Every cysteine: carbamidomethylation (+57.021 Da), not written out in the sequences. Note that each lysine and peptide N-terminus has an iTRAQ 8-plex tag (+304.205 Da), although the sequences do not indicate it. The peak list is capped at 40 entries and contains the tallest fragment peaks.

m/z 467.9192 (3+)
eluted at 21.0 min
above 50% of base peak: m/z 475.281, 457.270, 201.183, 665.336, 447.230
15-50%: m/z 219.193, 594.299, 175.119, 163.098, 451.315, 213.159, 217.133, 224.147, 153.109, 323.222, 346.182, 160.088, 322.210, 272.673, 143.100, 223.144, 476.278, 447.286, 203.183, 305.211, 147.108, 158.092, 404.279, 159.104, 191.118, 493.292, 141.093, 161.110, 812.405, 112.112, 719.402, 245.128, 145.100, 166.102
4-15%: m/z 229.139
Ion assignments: 158.092 [y1-17] | 175.119 [y1] | 305.211 [intact tag] | 346.182 [y3] | 447.230 [y4] | 475.281 [b2-18] | 493.292 [b2] | 594.299 [y5] | 665.336 [y6] | 719.402 [b4-18] | 812.405 [y7]
Interpretation: TSPFAFTGNR
Est. probability: 99%
Also possible: none
Mods: only the fixed ones
Elemental formula: C56[13C]7H96N17[15N]O18
Matched intensity: 34%
Bonds covered: 7 of 9
Observed mass: 1400.736 Da

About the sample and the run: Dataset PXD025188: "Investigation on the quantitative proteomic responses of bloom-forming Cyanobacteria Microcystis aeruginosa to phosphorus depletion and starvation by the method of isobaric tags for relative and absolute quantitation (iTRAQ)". Sample origin: Microcystis aeruginosa. The study asks how phosphorus limitation changes the proteome of the bloom-forming cyanobacterium Microcystis aeruginosa FACHB-905 and its microcystin production. Cultures were grown for 7 days at 5.4, 0.054 or 0 mg/L phosphorus, and biological replicates were combined in one 8-plex iTRAQ experiment. The runs are the 15 SCX fractions of that single labelled mixture. Recorded for this sample: strain: FACHB-905; material: cells; medium: BG-11 with varied phosphorus; time: 7 days; mixed conditions: phosphorus 5.4 mg/L (2 replicates), 0.054 mg/L (3 replicates), 0 mg/L (3 replicates); fraction: SCX fraction 5. Peptides were generated by digestion with trypsin. Instrument and fragmentation method: Q Exactive HF, HCD.